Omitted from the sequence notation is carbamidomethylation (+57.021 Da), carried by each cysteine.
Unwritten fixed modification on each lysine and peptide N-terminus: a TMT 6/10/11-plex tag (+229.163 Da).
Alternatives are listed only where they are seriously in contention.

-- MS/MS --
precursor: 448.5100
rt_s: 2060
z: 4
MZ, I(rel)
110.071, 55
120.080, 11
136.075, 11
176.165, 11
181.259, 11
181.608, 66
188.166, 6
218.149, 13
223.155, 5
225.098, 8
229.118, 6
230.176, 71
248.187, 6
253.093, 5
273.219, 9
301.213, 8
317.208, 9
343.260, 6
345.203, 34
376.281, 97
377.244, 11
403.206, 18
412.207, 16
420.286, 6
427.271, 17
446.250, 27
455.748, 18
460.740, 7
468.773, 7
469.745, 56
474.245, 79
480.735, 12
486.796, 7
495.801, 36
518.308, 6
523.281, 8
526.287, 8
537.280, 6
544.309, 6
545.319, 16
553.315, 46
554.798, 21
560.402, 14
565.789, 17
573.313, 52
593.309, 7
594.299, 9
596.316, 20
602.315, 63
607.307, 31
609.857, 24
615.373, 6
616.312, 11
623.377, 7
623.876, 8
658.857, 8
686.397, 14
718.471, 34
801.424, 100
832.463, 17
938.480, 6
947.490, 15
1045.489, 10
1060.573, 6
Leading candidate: unknown
Neutral mass: 1790.011 Da

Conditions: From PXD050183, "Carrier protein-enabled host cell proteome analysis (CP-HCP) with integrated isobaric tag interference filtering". Organism: Escherichia coli. Recorded for this sample: strain: DH5-alpha; material: cell lysate digest; medium: LB broth. Cleaved with trypsin. Setup: Orbitrap Fusion, HCD.